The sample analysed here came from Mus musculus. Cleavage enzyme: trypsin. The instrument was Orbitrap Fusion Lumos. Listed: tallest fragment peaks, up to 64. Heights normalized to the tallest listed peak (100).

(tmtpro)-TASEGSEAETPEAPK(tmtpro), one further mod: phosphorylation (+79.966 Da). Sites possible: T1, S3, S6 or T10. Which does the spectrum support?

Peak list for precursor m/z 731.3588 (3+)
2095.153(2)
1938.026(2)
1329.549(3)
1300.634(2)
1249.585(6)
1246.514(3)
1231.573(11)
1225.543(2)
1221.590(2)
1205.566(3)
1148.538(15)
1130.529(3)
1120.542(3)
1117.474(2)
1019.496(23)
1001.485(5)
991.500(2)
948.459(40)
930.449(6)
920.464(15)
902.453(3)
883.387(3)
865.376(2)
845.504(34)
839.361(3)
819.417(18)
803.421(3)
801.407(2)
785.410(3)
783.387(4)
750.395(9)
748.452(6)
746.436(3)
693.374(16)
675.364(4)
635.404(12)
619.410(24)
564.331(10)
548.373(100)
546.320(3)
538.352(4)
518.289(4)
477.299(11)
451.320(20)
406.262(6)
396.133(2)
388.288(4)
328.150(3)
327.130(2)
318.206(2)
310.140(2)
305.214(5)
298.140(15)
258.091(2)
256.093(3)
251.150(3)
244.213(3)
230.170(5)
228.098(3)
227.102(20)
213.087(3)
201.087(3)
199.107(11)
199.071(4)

The ion evidence from b3 at 564.331, b4 at 693.374 and b5 at 750.395 matches a modified S6 and not a modification on S3. The modification must be on S6, not on T10, to fit b8 at 1117.474 and b9 at 1246.514. The evidence from b2 at 477.299, b3 at 564.331 and b4 at 693.374 fits S6 and not T1. (tmtpro)-TASEGS(ph)EAETPEAPK(tmtpro), modified at S6.

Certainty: 99%
Identified fragments: 199.107 int(TP); 201.087 int(EA); 227.102 int(PE); 298.140 int(PEA); 305.214 intact tag; 310.140 int(ETP-18); 328.150 int(ETP); 406.262 b1; 451.320 y1; 477.299 b2; 546.320 b3-18; 548.373 y2; 564.331 b3; 619.410 y3; 675.364 b4-18; 693.374 b4; 748.452 y4; 750.395 b5; 819.417 b6-98; 845.504 y5; 948.459 b7-98; 1019.496 b8-98; 1117.474 b8; 1148.538 b9-98; 1246.514 b9; 1249.585 b10-98; 1329.549 b10-18